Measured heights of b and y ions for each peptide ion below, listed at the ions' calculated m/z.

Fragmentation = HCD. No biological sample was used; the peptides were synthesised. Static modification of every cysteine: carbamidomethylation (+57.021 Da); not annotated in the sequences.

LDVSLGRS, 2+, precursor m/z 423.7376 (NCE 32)
106.050=12 [y1]
229.118=41 [b2]
262.151=2 [y2]
319.172=18 [y3]
328.187=2 [b3]
371.216=2 [b7++]
432.257=36 [y4]
519.289=100 [y5]
618.357=86 [y6]
733.384=68 [y7]

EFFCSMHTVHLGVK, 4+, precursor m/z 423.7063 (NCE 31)
147.113=92 [y1]
246.181=18 [y2]
277.176=24 [y5++]
297.512=16 [y8+++]
303.203=61 [y3]
370.203=46 [y10+++]
377.235=14 [y7++]
416.287=65 [y4]
423.546=92 [y11+++]
445.764=89 [y8++]
472.569=15 [y12+++]
511.284=30 [y9++]
553.346=58 [y5]
554.800=95 [y10++]
634.816=100 [y11++]
652.414=26 [y6]
753.462=58 [y7]
890.521=22 [y8]

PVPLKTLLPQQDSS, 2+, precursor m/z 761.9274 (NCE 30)
193.082=5 [y2]
197.128=41 [b2]
294.181=3 [b3]
308.109=2 [y3]
407.265=3 [b4]
436.167=12 [y4]
535.360=6 [b5]
564.226=2 [y5]
608.377=1 [b11++]
636.408=3 [b6]
661.279=100 [y6]
663.867=31 [y12++]
665.890=1 [b12++]
749.492=7 [b7]
774.363=14 [y7]
862.576=24 [b8]
988.495=2 [y9]
1087.687=3 [b10]
1116.589=4 [y10]
1229.674=2 [y11]
1326.726=34 [y12]

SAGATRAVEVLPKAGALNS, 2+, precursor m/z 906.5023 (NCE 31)
216.098=1 [b3]
220.093=5 [y2]
333.177=3 [y3]
422.220=3 [b9++]
461.235=2 [y5]
471.754=3 [b10++]
528.296=1 [b11++]
532.273=6 [y6]
544.284=4 [b6]
615.321=2 [b7]
660.367=4 [y7]
676.388=11 [b14++]
704.899=7 [b15++]
714.389=7 [b8]
757.420=33 [y8]
796.960=2 [b17++]
827.468=1 [y17++]
843.432=18 [b9]
853.981=12 [b18++]
862.986=3 [y18++]
870.504=7 [y9]
942.500=32 [b10]
969.573=2 [y10]
1055.584=100 [b11]
1098.615=2 [y11]
1152.637=2 [b12]
1280.732=9 [b13]
1351.769=3 [b14]
1479.828=1 [b16]

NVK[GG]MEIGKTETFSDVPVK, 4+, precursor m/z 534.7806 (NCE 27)
147.113=21 [y1]
214.119=27 [b2]
322.684=11 [y6++]
343.234=82 [y3]
358.673=3 [b5++]
396.219=9 [y7++]
442.302=37 [y4]
456.257=22 [b3]
557.329=42 [y5]
587.297=7 [b4]
622.819=11 [b10++]
641.668=25 [y16+++]
644.361=100 [y6]
654.346=33 [y12++]
673.343=24 [b11++]
674.691=10 [y17+++]
710.888=27 [y13++]
716.340=19 [b5]
775.409=9 [y14++]
791.430=15 [y7]
829.424=7 [b6]
847.906=9 [b14++]
892.477=5 [y8]
1122.568=7 [y10]

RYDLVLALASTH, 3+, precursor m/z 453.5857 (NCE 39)
156.077=84 [y1]
257.124=22 [y2]
344.156=23 [y3]
415.194=33 [y4]
435.199=100 [b3]
520.293=9 [y10++]
528.278=14 [y5]
548.283=76 [b4]
599.315=12 [y6]
647.351=59 [b5]
760.435=19 [b6]
831.472=12 [b7]

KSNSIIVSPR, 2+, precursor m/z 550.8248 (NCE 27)
175.119=4 [y1]
216.134=12 [b2]
272.172=7 [y2]
330.177=5 [b3]
359.204=23 [y3]
417.209=4 [b4]
458.272=30 [y4]
530.293=20 [b5]
571.356=78 [y5]
643.377=10 [b6]
684.440=25 [y6]
742.446=11 [b7]
771.472=24 [y7]
829.478=5 [b8]
885.515=42 [y8]
972.547=100 [y9]